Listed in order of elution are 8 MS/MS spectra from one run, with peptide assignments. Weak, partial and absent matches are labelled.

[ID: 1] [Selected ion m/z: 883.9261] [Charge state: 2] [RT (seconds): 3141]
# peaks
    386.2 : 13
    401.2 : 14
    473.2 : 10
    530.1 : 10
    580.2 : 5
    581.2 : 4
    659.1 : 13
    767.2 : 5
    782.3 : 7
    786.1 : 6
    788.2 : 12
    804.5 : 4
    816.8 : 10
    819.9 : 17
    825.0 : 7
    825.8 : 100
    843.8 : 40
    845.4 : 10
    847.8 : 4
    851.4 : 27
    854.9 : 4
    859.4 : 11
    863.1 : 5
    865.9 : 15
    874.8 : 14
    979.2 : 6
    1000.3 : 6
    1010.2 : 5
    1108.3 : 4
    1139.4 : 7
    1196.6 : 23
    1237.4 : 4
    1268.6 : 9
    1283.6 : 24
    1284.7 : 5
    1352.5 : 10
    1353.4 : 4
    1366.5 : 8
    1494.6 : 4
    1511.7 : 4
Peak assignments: y3 +PER = 401.2; y4 +E = 530.1; y5 +E = 659.1; y6 +E = 788.2; y8 +LV = 1000.3; y10 +PV = 1196.6; y11 +S = 1283.6; b5 = 767.2; b7 +LV = 979.2; b8 +E = 1108.3; b9 +E = 1237.4; b10 +E = 1366.5; y12-98 = 1352.5; b2-98 = 386.2; b3-98 = 473.2; b6-98 = 782.3; b8-98 = 1010.2; b9-98 = 1139.4; b10-98 = 1268.6; b12-98 = 1494.6; precursor-18^2+ = 874.8; y11 iso1 = 1284.7; y12-98 iso1 = 1353.4
Potential peptides:
* [TMT6plex]-SS[Phospho]SPVLVEEEPER - 50%
* [TMT6plex]-SSS[Phospho]PVLVEEEPER - 35%
* [TMT6plex]-S[Phospho]SSPVLVEEEPER - 15%
Same sequence; the site is what is uncertain.

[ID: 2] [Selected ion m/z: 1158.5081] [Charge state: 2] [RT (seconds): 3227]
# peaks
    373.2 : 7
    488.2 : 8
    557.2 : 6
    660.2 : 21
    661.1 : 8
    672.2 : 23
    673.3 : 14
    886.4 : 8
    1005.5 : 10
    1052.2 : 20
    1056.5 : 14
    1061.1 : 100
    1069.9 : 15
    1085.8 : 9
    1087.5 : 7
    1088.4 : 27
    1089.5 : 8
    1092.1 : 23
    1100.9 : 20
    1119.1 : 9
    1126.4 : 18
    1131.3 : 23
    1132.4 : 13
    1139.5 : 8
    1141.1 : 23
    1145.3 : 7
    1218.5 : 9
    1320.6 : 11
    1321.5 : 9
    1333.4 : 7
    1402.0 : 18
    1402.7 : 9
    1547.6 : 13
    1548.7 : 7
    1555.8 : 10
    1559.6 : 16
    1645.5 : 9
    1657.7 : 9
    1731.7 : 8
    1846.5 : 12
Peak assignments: y3 +TPR = 373.2; y4 +D = 488.2; y6 +GD = 660.2; y9 +ETD = 1005.5; b3 +[TMT6plex]-EVV = 557.2; b4 +D = 672.2; b6 +TL = 886.4; b8 +SN = 1087.5; y11-98 = 1131.3; b9-18 = 1126.4; y6 iso1 = 661.1; y11-98 iso1 = 1132.4
Potential peptides:
* [TMT6plex]-EVVDTLSNGS[Phospho]ETDGDDTPR - 65%
* [TMT6plex]-EVVDTLS[Phospho]NGSETDGDDTPR - 15%
Same sequence; the site is what is uncertain.

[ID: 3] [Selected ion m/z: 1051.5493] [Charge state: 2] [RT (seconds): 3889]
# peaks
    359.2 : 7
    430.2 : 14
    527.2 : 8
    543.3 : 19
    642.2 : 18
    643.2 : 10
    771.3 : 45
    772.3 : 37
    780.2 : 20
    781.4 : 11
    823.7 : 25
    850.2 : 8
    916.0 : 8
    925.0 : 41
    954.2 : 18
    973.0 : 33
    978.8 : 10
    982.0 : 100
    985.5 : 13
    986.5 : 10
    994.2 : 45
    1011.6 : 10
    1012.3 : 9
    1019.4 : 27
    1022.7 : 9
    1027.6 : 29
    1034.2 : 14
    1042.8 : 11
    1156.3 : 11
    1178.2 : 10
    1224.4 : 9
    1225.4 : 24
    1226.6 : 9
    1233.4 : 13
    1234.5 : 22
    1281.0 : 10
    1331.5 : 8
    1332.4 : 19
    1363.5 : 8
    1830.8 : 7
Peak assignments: y5 = 527.2; y11 = 1234.5; y12 +P = 1331.5; b3 +[TMT6plex]-EAL = 543.3; b4 +V = 642.2; b5 +E = 771.3; y12-98 = 1233.4; b6-18 = 850.2; b10-98 = 1224.4; b16-98^2+ = 916.0; y4 or b2 = 430.2; y7 or y14^2+ = 780.2; b14-98^2+ or y16-98^2+ = 823.7; b4 iso1 = 643.2
Potential peptides:
* [TMT6plex]-EALVEPASES[Phospho]PRPALAR - 80%
* [TMT6plex]-EALVEPAS[Phospho]ESPRPALAR - 20%
Same sequence; the site is what is uncertain.

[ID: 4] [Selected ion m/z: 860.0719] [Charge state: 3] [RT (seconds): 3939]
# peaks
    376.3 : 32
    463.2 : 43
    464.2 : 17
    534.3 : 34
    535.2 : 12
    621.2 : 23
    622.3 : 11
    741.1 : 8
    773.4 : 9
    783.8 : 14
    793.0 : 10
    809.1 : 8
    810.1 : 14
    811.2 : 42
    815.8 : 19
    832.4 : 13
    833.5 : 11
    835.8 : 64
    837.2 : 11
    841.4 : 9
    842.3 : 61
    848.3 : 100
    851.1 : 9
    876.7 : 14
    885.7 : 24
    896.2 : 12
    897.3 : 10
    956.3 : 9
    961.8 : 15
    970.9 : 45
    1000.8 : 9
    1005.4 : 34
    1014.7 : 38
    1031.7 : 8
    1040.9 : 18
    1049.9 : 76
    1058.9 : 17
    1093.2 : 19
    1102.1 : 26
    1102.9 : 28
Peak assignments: y1 +K[TMT6plex] = 376.3; y2 +S = 463.2; y3 +A = 534.3; y4 +S = 621.2; y15^2+ = 835.8; y17^2+ +YS[Phospho] = 1000.8; b6 = 1005.4; b13^2+ = 842.3; b14^2+ +S = 885.7; b18^2+ = 1058.9; b19^2+ +S = 1102.1; b13-98^2+ = 793.0; y3 iso1 = 535.2; y4 iso1 = 622.3
Potential peptides:
* [TMT6plex]-SFNYS[Phospho]PSSSTSEVSSTSASK[TMT6plex] - 65%
* [TMT6plex]-SFNYSPSSSTS[Phospho]EVSSTSASK[TMT6plex] - 5%
* [TMT6plex]-SFNYSPSSS[Phospho]TSEVSSTSASK[TMT6plex] - 5%
* [TMT6plex]-SFNYSPSS[Phospho]STSEVSSTSASK[TMT6plex] - 5%
Same sequence; the site is what is uncertain.

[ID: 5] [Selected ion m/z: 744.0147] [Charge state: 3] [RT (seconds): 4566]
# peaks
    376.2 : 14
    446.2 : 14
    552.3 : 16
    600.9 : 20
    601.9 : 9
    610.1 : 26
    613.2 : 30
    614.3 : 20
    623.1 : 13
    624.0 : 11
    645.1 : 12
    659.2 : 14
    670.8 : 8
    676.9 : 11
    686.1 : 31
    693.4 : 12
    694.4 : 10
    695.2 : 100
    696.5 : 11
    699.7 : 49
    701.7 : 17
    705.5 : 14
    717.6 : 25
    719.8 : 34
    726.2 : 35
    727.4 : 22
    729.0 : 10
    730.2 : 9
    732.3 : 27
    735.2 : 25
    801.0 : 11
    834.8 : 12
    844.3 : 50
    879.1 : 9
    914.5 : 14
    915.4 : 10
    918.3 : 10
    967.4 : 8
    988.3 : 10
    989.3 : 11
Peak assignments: y5 = 613.2; y6 +L = 726.2; y15-98^2+ = 844.3; b7-98 = 988.3; b8-98^2+ = 552.3; b10-18^2+ = 693.4; y8 or b14^2+ = 914.5
Potential peptides:
* [TMT6plex]-SQSSHS[Phospho]YDDSTLPLIDR - 45%
* [TMT6plex]-SQSS[Phospho]HSYDDSTLPLIDR - 25%
* [TMT6plex]-SQS[Phospho]SHSYDDSTLPLIDR - 10%
Same sequence; the site is what is uncertain.

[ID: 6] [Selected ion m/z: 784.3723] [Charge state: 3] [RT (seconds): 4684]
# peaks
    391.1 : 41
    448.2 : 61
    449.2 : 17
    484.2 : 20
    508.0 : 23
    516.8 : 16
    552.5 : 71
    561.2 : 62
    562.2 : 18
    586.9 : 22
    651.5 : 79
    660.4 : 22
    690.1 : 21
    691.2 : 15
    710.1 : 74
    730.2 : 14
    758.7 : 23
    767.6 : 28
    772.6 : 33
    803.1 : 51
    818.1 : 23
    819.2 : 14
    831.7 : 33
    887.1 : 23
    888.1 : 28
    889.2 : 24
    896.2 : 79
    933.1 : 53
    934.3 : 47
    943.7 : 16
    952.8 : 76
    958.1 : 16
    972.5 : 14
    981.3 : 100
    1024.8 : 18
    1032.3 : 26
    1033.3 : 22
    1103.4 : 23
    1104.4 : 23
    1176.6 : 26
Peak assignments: y3 +SER = 391.1; y4 +G = 448.2; y5 +L = 561.2; y6 +E = 690.1; y8 +AG = 818.1; y9 +D = 933.1; y10^2+ +V = 516.8; b2 +[TMT6plex]-SS[Phospho] = 484.2; b6 = 888.1; b9 +SGA = 1103.4; b12^2+ +SEV = 710.1; b13^2+ +D = 767.6; b14^2+ +A = 803.1; b15^2+ +G = 831.7; b16^2+ +E = 896.2; b17^2+ +L = 952.8; b18^2+ +G = 981.3; b19^2+ +S = 1024.8; y7-17 = 730.2; y13^2+ or b11^2+ = 660.4; y10 or b8 = 1032.3; y4 iso1 = 449.2; y5 iso1 = 562.2; y8 iso1 = 819.2
Potential peptides:
* [TMT6plex]-SS[Phospho]PPPLSGASEVDAGELGSER - 60%
* [TMT6plex]-SSPPPLS[Phospho]GASEVDAGELGSER - 20%
* [TMT6plex]-SSPPPLSGAS[Phospho]EVDAGELGSER - 10%
* [TMT6plex]-S[Phospho]SPPPLSGASEVDAGELGSER - 5%
Same sequence; the site is what is uncertain.

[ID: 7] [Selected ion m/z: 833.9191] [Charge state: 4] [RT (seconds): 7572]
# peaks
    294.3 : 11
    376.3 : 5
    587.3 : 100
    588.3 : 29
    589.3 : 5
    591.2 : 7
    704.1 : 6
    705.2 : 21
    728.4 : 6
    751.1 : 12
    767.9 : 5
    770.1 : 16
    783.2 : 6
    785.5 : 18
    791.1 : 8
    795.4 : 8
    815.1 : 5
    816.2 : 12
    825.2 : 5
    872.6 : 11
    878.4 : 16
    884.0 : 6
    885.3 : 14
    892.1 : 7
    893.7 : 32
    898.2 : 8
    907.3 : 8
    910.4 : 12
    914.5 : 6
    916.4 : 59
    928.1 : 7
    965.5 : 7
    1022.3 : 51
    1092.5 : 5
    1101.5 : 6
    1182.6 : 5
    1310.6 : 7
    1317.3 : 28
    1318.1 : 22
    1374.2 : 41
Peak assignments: y1 +K[TMT6plex] = 376.3; y3 +PN = 587.3; y3^2+ = 294.3; b11^2+ = 751.1; b14^2+ +SVV = 893.7; b16^2+ +SG = 965.5; b17^2+ +I = 1022.3; b19^2+ +SA = 1101.5; b23^2+ = 1317.3; b12-18^2+ = 785.5; b13-98^2+ = 795.4; b15-18^2+ = 928.1; b16-98^2+ = 916.4; b6 or b14-17^2+ = 885.3; y3 iso1 = 588.3
Potential peptides:
* [TMT6plex]-EVSSRPS[Phospho]T[Phospho]PGLSVVSGISATSEDIPNK[TMT6plex] - 20%
* [TMT6plex]-EVSSRPST[Phospho]PGLS[Phospho]VVSGISATSEDIPNK[TMT6plex] - 10%
* [TMT6plex]-EVSSRPST[Phospho]PGLSVVS[Phospho]GISATSEDIPNK[TMT6plex] - 10%
* [TMT6plex]-EVS[Phospho]SRPST[Phospho]PGLSVVSGISATSEDIPNK[TMT6plex] - 5%
Same sequence; the site is what is uncertain.

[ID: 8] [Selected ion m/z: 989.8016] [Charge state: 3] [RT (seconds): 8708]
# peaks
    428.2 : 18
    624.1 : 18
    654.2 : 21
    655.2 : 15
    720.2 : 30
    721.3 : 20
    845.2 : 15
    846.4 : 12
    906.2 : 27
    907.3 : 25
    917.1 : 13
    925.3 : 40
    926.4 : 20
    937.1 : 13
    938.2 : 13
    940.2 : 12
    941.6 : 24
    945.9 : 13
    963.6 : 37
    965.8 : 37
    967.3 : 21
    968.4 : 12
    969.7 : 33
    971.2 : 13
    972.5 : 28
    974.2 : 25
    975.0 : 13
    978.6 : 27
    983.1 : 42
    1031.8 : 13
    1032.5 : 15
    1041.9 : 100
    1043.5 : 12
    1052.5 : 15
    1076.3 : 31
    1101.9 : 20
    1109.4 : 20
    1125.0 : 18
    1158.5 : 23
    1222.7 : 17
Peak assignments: y4 = 428.2; y6 +PE = 654.2; y16^2+ = 974.2; y17^2+ +D = 1031.8; b4 = 720.2; b6 +AD = 906.2; b14^2+ = 971.2; y16-98^2+ = 925.3; b15-98^2+ = 978.6
Potential peptides:
* [TMT6plex]-YIVDADDRSGEYS[Phospho]C[Carbamidomethyl]IFLPEPVGR - 60%
* [TMT6plex]-YIVDADDRS[Phospho]GEYSC[Carbamidomethyl]IFLPEPVGR - 15%
* [TMT6plex]-YIVDADDRSGEY[Phospho]SC[Carbamidomethyl]IFLPEPVGR - 10%
Same sequence; the site is what is uncertain.

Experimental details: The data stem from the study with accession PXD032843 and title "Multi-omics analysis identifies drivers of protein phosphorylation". The sample was taken from Mus musculus. Urea lysis, reduction/alkylation, Lys-C/trypsin digestion, TMT16plex (heart, kidney) or TMT11plex (liver) labelling with pooled reference channel, Fe-NTA phosphopeptide enrichment; nanoLC on Orbitrap Eclipse/Lumos, SPS-MS3, FAIMS. The sample: strain: Collaborative Cross strains (mixed in multiplex); material: liver; treatment: fasted 6 hours; extract: Fe-NTA phosphopeptide enrichment; multiplexed samples: male and female mice of 58 Collaborative Cross strains plus pooled reference. Enzyme: trypsin. Precursors were fragmented using CID. The fragment scans are low resolution (about ±0.5 m/z).